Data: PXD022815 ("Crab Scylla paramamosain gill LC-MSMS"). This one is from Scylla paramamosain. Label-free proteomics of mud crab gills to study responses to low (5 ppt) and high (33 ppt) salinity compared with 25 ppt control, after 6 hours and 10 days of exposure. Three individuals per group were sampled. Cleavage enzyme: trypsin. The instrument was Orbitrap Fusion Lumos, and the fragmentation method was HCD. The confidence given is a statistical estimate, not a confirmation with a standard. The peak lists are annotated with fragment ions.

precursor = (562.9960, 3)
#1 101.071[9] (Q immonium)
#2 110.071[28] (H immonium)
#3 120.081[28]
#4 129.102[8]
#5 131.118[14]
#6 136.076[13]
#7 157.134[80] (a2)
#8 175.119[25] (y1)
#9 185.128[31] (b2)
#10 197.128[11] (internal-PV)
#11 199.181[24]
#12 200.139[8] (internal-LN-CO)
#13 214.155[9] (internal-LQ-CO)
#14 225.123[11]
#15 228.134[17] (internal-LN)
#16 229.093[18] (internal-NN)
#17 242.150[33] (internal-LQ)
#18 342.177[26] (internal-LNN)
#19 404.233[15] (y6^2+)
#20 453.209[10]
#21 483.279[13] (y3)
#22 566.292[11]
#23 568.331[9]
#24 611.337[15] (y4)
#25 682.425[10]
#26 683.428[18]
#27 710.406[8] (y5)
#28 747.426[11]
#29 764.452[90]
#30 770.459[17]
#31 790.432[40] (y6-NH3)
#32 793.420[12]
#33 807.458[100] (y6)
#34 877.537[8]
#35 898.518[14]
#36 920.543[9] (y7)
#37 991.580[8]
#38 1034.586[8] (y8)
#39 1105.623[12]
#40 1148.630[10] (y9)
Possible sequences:
1) AILQLNNLPVQHK(+43.01)R 0.90
Modifications: carbamylation on K13
Mass error: -1.6 ppm
Intensity explained: 61%
Neutral mass: 1685.966 Da
Residues the ladder does not order: A1-I2, L3-L5, H12-K13